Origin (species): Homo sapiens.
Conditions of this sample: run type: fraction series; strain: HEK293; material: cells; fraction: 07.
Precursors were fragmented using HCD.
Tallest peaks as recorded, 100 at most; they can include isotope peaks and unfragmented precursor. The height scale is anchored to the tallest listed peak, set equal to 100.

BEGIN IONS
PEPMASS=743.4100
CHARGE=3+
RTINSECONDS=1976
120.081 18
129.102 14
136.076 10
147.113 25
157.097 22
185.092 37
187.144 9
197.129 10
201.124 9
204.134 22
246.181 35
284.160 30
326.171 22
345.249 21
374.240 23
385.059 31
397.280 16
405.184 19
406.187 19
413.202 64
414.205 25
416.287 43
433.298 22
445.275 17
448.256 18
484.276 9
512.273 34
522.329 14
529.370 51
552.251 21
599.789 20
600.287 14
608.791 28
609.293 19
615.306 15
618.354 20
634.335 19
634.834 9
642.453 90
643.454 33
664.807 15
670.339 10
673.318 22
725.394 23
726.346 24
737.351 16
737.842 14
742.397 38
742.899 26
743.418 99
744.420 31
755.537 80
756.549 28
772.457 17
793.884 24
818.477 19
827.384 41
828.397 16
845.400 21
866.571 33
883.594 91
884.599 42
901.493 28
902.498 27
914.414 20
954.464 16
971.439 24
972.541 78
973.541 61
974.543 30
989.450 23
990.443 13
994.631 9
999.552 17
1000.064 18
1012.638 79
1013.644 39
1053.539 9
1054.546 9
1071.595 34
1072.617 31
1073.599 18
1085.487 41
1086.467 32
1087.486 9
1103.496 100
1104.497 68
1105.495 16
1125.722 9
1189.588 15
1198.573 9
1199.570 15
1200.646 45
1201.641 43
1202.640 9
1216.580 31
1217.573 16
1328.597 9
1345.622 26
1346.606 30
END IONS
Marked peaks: y1-H2O (129.102), y1 (147.113), y2 (246.181), b3-H2O (326.171), y3 (345.249), internal LLAV (397.280), y4 (416.287), internal LEQL (484.276), y5 (529.370), b10^2+ (552.251), b11-H2O^2+ (599.789), b11-H2O^2+ isotope (600.287), b11^2+ (608.791), b11^2+ isotope (609.293), b5 (615.306), y6 (642.453), y6 isotope (643.454), b12-NH3^2+ (664.807), b12^2+ (673.318), b6-H2O (726.346), b13^2+ (737.351), y7 (755.537), b14^2+ (793.884), b7-H2O (827.384), b7 (845.400), y8-NH3 (866.571), y8 (883.594), y8 isotope (884.599), b8-H2O (914.414), b9-H2O (971.439), b9 (989.450), y9-H2O (994.631), y9 (1012.638), y9 isotope (1013.644), b10-H2O (1085.487), b10-NH3 (1086.467), b10 (1103.496), b10 isotope (1104.497), b10 2nd isotope (1105.495), y10 (1125.722), b11-H2O (1198.573), b11 (1216.580), b11 isotope (1217.573), b12-NH3 (1328.597), b12 (1345.622)
Best candidate: ETIDRETSGNLEQLLLAVVK, probability 0.99
Molecular formula: C96H166N26O34
Calculated mass: 2227.2060 Da
Protein: Annexin A5 (ANXA5, P08758)
Location: 223-242
Taxon: Homo sapiens